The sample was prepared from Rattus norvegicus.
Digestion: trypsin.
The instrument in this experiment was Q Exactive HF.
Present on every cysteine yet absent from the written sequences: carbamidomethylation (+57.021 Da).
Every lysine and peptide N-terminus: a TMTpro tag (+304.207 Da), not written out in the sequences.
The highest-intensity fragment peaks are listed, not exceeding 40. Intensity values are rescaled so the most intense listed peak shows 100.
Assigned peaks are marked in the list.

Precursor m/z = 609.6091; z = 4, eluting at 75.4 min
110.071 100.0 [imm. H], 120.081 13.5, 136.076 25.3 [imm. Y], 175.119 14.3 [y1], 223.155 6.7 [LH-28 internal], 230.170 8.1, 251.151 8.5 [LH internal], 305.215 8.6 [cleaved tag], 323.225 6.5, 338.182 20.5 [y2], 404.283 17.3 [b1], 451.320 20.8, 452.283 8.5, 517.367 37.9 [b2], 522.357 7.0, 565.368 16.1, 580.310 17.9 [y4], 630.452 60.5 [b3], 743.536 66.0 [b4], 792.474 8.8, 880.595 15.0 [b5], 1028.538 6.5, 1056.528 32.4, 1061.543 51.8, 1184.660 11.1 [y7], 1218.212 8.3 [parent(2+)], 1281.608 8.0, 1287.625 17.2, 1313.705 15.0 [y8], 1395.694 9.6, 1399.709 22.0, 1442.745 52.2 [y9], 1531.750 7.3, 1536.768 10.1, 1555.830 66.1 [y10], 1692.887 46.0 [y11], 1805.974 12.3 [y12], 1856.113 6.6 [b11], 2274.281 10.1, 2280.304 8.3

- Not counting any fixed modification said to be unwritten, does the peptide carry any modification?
  None to report.

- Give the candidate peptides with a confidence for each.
  VLLLHLEEGKDLEYR
Match confidence: near certain
Other candidates: none